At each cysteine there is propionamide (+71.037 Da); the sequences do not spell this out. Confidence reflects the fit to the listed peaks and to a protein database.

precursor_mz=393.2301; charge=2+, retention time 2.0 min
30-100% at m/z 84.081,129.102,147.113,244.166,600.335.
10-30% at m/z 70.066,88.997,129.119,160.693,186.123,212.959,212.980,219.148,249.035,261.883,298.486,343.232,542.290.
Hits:
- GKEQVPK 0.95
Modified residues: none; Elemental formula: C34H60N10O11; Precursor error: +1.7 ppm; Explained intensity: 74%; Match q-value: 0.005; Neutral mass: 784.446 Da; Order not fixed by the main ion series: G1-K2, E3-Q4
Annotated peaks: {"147.113": "y1", "244.166": "y2", "343.232": "y3", "600.335": "y5", "186.123": "b2", "542.290": "b5", "129.102": "y1-H2O", "70.066": "immonium P", "84.081": "immonium K-NH3"}

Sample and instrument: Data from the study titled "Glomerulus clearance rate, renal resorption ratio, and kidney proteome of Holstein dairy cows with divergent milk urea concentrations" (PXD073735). Sample source (organism): Bos taurus. Recorded for this sample: strain: German Holstein; material: kidney cortex and medulla; medium: total mixed ration, 15% crude protein. Cleaved with trypsin. These spectra were measured on Q Exactive HF.